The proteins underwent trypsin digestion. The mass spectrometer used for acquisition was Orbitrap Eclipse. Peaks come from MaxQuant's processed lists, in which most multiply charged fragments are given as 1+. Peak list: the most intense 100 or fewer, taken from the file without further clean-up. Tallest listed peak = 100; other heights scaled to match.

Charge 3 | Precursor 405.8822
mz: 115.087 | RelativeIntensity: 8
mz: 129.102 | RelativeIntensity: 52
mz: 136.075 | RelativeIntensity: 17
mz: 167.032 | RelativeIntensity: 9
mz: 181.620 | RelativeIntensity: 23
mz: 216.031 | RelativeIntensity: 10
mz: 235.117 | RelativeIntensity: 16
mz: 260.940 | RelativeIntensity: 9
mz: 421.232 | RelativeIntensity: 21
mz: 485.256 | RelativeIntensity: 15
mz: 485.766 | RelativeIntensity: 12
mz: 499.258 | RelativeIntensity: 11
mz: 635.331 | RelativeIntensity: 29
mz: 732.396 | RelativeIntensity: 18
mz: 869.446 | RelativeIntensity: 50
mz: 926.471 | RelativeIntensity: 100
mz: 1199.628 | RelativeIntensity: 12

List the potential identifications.
KYTELPHGAIS
Confidence: 95%
Alternative assignments: none

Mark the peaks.
136.08 -> imm(Y), 235.12 -> int PH, 499.26 -> b(9)++, 635.33 -> b(5)+, 732.40 -> b(6)+, 869.45 -> b(7)+, 926.47 -> b(8)+

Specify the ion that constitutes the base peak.
The identity of the m/z 926.471 peak is b(8)+: the first 8 residues (KYTELPHG), charge 1+.

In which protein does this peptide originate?
dCTP pyrophosphatase 1 (DCTPP1, Q9H773), residues 140 to 150.